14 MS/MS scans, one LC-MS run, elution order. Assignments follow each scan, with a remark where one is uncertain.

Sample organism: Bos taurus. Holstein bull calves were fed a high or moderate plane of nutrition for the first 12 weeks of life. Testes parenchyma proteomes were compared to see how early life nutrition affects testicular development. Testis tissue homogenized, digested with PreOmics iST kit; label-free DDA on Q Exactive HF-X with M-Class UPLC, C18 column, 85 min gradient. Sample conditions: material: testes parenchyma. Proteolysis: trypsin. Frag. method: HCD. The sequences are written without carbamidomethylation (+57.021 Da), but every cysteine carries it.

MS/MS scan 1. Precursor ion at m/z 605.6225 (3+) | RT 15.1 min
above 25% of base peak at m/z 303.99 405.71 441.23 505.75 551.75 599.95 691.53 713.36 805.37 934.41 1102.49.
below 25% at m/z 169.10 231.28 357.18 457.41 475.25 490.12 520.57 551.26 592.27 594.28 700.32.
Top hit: RKPDSEPAENTDEAQK (90%)
Calculated monoisotopic mass: 1813.8442 Da | Order not fixed by the main ion series: R1-E6, N10-D12, E13-K16
Matched peaks:
713.36	b6
551.75	y10++
805.37	y7
599.95	precursor-NH3+++
505.75	b9++
441.23	b8++
934.41	y8
1102.49	y10
405.71	b7++
475.25	y4
357.18	b6++
169.10	internal-PA

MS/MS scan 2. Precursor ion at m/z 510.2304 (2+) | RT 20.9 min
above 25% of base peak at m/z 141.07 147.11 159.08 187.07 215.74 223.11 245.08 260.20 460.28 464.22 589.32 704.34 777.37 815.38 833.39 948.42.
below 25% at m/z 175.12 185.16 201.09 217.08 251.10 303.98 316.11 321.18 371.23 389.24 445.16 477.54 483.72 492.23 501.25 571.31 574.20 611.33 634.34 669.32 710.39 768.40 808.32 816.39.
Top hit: ADEDEAELK (99%)
Calculated monoisotopic mass: 1018.4455 Da | Order not fixed by the main ion series: none
Matched peaks:
833.39	y7
704.34	y6
187.07	b2
159.08	a2
260.20	y2
147.11	y1
948.42	y8
589.32	y5
460.28	y4
245.08	internal-DE
815.38	y7-H2O
217.08	internal-DE-CO
201.09	internal-EA
371.23	y3-H2O
316.11	b3
389.24	y3
571.31	y5-H2O
445.16	internal-EDEA

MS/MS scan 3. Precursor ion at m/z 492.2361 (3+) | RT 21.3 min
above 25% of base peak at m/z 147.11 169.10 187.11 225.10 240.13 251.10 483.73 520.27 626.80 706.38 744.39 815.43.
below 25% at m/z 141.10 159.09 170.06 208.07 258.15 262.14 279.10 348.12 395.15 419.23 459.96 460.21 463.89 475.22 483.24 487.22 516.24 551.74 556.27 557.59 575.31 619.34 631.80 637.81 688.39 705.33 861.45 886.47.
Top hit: WTSQHSDSQTLGK (60%)
Matched peaks:
147.11	y1
187.11	y2-NH3
159.09	imm(W)

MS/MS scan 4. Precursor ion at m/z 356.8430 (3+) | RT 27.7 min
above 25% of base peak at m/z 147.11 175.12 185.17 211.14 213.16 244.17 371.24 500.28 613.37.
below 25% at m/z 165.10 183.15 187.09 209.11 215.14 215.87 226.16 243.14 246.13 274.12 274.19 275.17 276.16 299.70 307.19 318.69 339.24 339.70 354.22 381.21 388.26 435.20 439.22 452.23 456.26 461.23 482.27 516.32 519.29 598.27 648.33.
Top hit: FCLESERK (90%)
Calculated monoisotopic mass: 1067.5070 Da | Order not fixed by the main ion series: S5-R7
Matched peaks:
147.11	y1
648.33	y5
519.29	y4
461.23	y7++
381.21	y6++
452.23	y7-H2O++

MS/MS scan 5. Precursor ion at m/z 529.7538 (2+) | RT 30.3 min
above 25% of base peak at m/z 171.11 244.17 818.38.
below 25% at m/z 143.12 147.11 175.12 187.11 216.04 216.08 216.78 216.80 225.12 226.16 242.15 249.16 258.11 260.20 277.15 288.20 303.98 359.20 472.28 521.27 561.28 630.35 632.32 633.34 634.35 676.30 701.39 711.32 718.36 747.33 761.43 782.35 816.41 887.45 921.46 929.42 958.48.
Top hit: LYAM[Oxidation]QTGMK (65%) / LYAMQTGM[Oxidation]K (25%)
Localization is not certain.
Matched peaks, assuming the first:
249.16	a2
782.35	y7
147.11	y1
718.36	y7-CH4SO
277.15	b2
711.32	y6

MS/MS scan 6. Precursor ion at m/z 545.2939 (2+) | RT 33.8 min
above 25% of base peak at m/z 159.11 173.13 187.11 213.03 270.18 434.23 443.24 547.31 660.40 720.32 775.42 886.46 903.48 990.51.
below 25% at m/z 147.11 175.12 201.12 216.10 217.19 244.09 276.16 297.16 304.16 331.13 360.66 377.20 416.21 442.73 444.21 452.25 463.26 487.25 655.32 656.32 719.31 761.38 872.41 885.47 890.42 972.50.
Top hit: VSQDLIGTEK (99%)
Calculated monoisotopic mass: 1088.5714 Da | Order not fixed by the main ion series: none
Matched peaks:
775.42	y7
990.51	y9
434.23	y4
903.48	y8
547.31	y5
443.24	y8-H2O++
159.11	a2
660.40	y6
886.46	y8-NH3
187.11	b2
216.10	internal-SQ
147.11	y1
331.13	internal-SQD
972.50	y9-H2O
416.21	y4-H2O
885.47	y8-H2O
244.09	internal-QD
377.20	y3
487.25	y9-NH3++
297.16	b3-H2O
444.21	internal-SQDL
452.25	y8++
276.16	y2

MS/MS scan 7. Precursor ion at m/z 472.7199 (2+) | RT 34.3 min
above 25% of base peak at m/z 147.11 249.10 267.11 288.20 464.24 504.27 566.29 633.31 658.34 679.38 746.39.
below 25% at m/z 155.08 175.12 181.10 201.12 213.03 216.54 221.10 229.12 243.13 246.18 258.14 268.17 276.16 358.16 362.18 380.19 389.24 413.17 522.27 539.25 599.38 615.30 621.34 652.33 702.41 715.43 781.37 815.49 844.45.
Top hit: YCVFNNK (90%)
Calculated monoisotopic mass: 943.4222 Da | Order not fixed by the main ion series: F4-N6
Matched peaks:
147.11	y1
781.37	y6
621.34	y5
522.27	y4

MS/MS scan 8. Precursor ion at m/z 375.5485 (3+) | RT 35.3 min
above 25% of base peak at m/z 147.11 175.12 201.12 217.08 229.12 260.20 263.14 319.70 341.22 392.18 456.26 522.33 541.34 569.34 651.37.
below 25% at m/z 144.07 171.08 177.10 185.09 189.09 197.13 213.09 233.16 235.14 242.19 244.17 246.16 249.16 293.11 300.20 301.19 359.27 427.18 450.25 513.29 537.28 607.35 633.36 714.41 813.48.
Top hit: VPDGIVSVNPK (90%)
Calculated monoisotopic mass: 1123.6237 Da | Order not fixed by the main ion series: G4-N9
Matched peaks:
147.11	y1
244.17	y2
513.29	y10++
813.48	y8
197.13	b2

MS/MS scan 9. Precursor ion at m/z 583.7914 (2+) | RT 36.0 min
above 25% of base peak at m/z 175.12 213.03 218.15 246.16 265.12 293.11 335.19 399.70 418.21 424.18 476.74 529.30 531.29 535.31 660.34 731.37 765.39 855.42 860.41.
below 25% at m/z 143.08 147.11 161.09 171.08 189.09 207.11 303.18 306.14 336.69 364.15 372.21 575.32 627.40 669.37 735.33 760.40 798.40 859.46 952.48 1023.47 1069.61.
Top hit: [Acetyl]-ATPGPGDPVDAK (90%)
Calculated monoisotopic mass: 1165.5615 Da | Order not fixed by the main ion series: A1-T2, P5-D7, V9-D10
Matched peaks:
476.74	y10++
529.30	y5
855.42	y9
218.15	y2
399.70	y8++
424.18	internal-PGPGD
798.40	y8
952.48	y10
147.11	y1
735.33	b8
Likely co-fragmented peptide: AAYEAELGDAR, 2+, precursor 583.28. Ions: b2 143.08, y1 175.12, y2 246.16, b3 306.14, y4 418.21, y5 531.29, y7 731.37, y8 860.41, y9 1023.47

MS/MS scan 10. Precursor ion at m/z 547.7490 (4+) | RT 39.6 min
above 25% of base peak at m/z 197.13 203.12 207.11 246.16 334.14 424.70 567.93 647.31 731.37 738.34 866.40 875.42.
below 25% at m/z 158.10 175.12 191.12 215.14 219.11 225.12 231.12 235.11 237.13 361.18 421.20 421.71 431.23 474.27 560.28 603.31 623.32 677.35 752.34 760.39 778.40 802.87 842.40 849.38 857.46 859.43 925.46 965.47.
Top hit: EIEDPTDEKPDDWDERAK (60%)
Matched peaks:
567.93	y14+++
215.14	a2
802.87	y13++
225.12	b2-H2O
752.34	y12++
Likely co-fragmented peptide: FADLSEAANR, 2+, precursor 547.27. Ions: y1 175.12, b2 219.11, b3 334.14, y4 431.23, y5 560.28, y6 647.31, y7 760.39, y8 875.42

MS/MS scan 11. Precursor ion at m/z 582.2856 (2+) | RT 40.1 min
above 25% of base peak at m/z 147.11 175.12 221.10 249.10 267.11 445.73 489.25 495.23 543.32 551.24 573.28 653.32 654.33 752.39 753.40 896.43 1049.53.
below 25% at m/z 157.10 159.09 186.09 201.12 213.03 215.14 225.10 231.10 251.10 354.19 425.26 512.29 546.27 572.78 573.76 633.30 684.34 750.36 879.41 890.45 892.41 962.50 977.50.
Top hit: GVQETEEMLK (90%)
Calculated monoisotopic mass: 1162.5540 Da | Order not fixed by the main ion series: G1-V2, T5-L9
Matched peaks:
495.23	y8-H2O++
147.11	y1
573.28	precursor-H2O++
879.41	y7
750.36	y6
573.76	precursor-NH3++
157.10	b2

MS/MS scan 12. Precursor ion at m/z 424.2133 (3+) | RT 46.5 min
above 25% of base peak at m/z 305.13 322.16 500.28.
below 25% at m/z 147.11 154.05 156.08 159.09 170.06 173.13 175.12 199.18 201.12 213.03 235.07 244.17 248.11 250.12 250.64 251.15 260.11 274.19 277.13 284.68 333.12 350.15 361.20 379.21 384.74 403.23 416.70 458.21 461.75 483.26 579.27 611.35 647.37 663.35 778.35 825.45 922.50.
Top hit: LLEHGWEQMK (90%)
Calculated monoisotopic mass: 1269.6176 Da | Order not fixed by the main ion series: L2-E3, G5-M9
Matched peaks:
159.09	imm(W)
147.11	y1
458.21	y7++
778.35	y6
579.27	y9++
199.18	a2

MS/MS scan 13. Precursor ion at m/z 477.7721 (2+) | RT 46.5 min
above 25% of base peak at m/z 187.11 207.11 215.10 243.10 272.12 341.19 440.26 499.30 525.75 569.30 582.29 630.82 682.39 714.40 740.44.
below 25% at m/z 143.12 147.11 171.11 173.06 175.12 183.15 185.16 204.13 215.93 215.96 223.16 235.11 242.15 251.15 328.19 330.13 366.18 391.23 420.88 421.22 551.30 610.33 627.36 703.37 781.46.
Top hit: DVLQPLNR (99%)
Calculated monoisotopic mass: 953.5294 Da | Order not fixed by the main ion series: D1-V2, P5-N7
Matched peaks:
499.30	y4
187.11	a2
215.10	b2
740.44	y6
627.36	y5
175.12	y1
328.19	b3
610.33	y5-NH3

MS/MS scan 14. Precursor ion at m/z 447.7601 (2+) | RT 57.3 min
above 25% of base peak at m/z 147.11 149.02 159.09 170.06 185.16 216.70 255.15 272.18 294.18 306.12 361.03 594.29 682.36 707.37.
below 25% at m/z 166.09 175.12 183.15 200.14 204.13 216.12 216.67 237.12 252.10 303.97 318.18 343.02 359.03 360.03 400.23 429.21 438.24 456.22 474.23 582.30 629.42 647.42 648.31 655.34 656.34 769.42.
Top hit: LVMYGLAK (90%)
Calculated monoisotopic mass: 893.5045 Da | Order not fixed by the main ion series: L1-V2, M3-A7
Matched peaks:
185.16	a2
147.11	y1
682.36	y6